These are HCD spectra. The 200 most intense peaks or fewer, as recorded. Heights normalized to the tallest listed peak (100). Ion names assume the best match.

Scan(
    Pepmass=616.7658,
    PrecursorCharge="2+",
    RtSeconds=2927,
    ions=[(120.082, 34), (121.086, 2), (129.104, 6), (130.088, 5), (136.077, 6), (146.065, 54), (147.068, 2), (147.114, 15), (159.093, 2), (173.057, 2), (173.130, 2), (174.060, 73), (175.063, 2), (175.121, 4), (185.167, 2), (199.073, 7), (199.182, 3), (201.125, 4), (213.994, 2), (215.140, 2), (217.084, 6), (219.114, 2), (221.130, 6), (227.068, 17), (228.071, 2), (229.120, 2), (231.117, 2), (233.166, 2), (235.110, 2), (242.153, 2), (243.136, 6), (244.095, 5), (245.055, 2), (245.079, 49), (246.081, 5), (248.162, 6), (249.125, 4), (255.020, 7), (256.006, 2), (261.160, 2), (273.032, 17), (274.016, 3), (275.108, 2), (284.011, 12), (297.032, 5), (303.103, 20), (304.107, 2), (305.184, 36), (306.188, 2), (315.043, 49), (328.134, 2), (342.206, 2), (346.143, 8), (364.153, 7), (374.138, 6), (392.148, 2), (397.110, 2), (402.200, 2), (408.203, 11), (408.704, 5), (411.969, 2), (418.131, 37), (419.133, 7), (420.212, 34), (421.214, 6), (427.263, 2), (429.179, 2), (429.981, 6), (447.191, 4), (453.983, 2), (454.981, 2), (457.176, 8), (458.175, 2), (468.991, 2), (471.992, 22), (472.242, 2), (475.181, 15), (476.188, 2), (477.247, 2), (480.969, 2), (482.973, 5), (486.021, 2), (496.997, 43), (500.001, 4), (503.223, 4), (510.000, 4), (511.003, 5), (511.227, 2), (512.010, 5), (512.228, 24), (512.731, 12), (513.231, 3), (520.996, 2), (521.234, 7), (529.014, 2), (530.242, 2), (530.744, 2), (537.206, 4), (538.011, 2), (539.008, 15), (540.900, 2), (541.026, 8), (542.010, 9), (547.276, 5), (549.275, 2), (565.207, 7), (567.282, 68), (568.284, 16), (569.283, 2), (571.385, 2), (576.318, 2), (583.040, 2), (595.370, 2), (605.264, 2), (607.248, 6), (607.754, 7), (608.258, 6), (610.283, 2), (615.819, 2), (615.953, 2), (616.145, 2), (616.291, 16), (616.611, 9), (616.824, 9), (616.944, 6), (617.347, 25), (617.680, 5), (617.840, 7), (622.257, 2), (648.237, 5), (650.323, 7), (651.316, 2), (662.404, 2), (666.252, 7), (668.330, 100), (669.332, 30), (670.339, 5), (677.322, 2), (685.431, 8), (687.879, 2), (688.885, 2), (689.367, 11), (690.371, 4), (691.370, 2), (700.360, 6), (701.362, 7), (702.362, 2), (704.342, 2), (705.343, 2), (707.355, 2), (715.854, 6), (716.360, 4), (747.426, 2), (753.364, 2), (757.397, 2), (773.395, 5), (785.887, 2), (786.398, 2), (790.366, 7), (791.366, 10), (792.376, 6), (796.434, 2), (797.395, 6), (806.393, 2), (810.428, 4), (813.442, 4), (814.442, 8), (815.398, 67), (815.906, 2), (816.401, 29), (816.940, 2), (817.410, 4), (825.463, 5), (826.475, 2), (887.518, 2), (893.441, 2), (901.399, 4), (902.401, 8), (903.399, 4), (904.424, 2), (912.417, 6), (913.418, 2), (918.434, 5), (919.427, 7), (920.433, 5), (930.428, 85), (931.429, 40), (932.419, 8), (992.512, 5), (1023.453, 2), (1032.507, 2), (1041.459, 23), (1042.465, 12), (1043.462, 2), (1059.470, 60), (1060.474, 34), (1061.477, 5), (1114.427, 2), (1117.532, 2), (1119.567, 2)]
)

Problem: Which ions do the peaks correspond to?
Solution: 147.114 -> y1 | 248.162 -> y2 | 305.184 -> y3 | 420.212 -> y4 | 567.282 -> y5 | 668.330 -> y6 | 815.398 -> y7 | 408.203 -> y7^2+ | 930.428 -> y8 | 1059.470 -> y9 | 530.242 -> y9^2+ | 174.060 -> b1 | 303.103 -> b2 | 418.131 -> b3 | 666.252 -> b5 | 129.104 -> y1-H2O | 130.088 -> y1-NH3 | 402.200 -> y4-H2O | 549.275 -> y5-H2O | 650.323 -> y6-H2O | 797.395 -> y7-H2O | 912.417 -> y8-H2O | 1041.459 -> y9-H2O | 521.234 -> y9-H2O^2+ | 648.237 -> b5-H2O | 146.065 -> a1 | 275.108 -> a2 | 607.754 -> prec-H2O^2+ | 173.057 -> DG internal | 217.084 -> ED-CO internal | 221.130 -> FT-CO internal | 227.068 -> ED-H2O internal | 231.117 -> FT-H2O internal | 245.079 -> ED internal | 249.125 -> FT internal | 346.143 -> DFT-H2O internal | 364.153 -> DFT internal | 374.138 -> EDF-H2O internal | 392.148 -> EDF internal | 120.082 -> imm F | 121.086 -> imm F isotope | 147.068 -> a1 isotope | 175.063 -> b1 isotope | 228.071 -> ED-H2O internal isotope | 246.081 -> ED internal isotope | 304.107 -> b2 isotope | 306.188 -> y3 isotope | 408.704 -> y7^2+ isotope | 419.133 -> b3 isotope | 421.214 -> y4 isotope | 530.744 -> y9^2+ isotope | 568.284 -> y5 isotope | 569.283 -> y5 2nd isotope | 608.258 -> prec-H2O^2+ isotope | 669.332 -> y6 isotope | 670.339 -> y6 2nd isotope | 816.401 -> y7 isotope | 817.410 -> y7 2nd isotope | 913.418 -> y8-H2O isotope | 931.429 -> y8 isotope | 1042.465 -> y9-H2O isotope | 1043.462 -> y9-H2O 2nd isotope | 1060.474 -> y9 isotope | 1061.477 -> y9 2nd isotope

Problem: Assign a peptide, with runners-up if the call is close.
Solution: (ac)-MEDFTFDGTK
Match confidence: 0.99

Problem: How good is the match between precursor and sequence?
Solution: By calculation the m/z is 616.7606, which means an error of +8.4 ppm.

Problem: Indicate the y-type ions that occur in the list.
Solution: y1, y2, y3, y4, y5, y6, y7, y8 and y9.